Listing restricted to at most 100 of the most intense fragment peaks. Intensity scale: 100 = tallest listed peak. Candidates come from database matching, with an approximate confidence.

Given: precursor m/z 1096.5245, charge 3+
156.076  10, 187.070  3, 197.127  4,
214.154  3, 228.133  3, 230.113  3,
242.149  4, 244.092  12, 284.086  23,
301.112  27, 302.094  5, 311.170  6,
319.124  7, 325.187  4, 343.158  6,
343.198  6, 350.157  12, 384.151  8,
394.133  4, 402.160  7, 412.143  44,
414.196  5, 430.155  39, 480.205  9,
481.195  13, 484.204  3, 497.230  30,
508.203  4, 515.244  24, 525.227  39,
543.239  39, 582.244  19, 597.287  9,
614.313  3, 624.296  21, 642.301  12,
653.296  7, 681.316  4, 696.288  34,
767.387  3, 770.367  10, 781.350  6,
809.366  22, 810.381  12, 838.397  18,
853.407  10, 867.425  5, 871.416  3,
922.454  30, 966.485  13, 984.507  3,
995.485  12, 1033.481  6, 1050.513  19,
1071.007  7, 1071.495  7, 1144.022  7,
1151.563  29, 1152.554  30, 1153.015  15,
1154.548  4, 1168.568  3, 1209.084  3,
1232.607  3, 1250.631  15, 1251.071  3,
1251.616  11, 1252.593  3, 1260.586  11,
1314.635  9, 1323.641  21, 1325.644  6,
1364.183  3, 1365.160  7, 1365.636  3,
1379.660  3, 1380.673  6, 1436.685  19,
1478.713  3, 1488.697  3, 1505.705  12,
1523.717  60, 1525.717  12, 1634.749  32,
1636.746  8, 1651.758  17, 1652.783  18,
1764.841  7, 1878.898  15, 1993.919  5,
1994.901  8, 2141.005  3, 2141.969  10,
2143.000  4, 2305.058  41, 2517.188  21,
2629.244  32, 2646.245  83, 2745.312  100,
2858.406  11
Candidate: EGDQIVGATIYFDNLQSGEVTQLLNTMGHH (prob. 99%)
Molecular formula: C142H219N39O49S
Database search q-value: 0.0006
Species: Homo sapiens
Neutral mass: 3286.552 Da
Specificity: one end was not made by the enzyme
Residues whose order the peaks leave open: E1-G2, G7-A8, G28-H29
Peaks accounted for:
156.076: y1
350.157: y3
481.195: y4
582.244: y5
696.288: y6
809.366: y7
922.454: y8
1050.513: y9
1151.563: y10
1250.631: y11
1379.660: y12
1436.685: y13
1651.758: y15
1878.898: y17
1993.919: y18
2141.005: y19
1071.007: y19^2
1152.554: y20^2
1209.084: y21^2
2646.245: y24
1323.641: y24^2
2745.312: y25
2858.406: y26
187.070: b2
302.094: b3
430.155: b4
543.239: b5
642.301: b6
770.367: b8
871.416: b9
984.507: b10
1523.717: b14
1764.841: b16
1033.481: y9-17
1232.607: y11-18
1634.749: y15-17
1144.022: y20-17^2
1251.071: y22-17^2
2629.244: y24-17
1314.635: y24-18^2
1364.183: y25-18^2
284.086: b3-18
412.143: b4-18
525.227: b5-18
624.296: b6-18
681.316: b7-18
853.407: b9-18
966.485: b10-18
1505.705: b14-18
402.160: a4
515.244: a5
614.313: a6
214.154: internal QI-28
228.133: internal NL
230.113: internal TQ
242.149: internal QI
244.092: internal DQ
301.112: internal GDQ
325.187: internal TQL-18
343.158: internal DNL
343.198: internal TQL
414.196: internal GDQI

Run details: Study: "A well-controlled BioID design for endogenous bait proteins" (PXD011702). The sample was obtained from Homo sapiens. The sample: strain: HCT116; material: cells; treatment: doxorubicin and biotin; dose: doxorubicin 1 µM; biotin 50 µM; time: 24 h; medium: McCoy's 5A with dialyzed FBS; extract: streptavidin enrichment of biotinylated proteins. Enzyme: trypsin. The mass spectrometer was Q Exactive. The peak lists were processed by MaxQuant, which moves fragments of known charge to their 1+ m/z.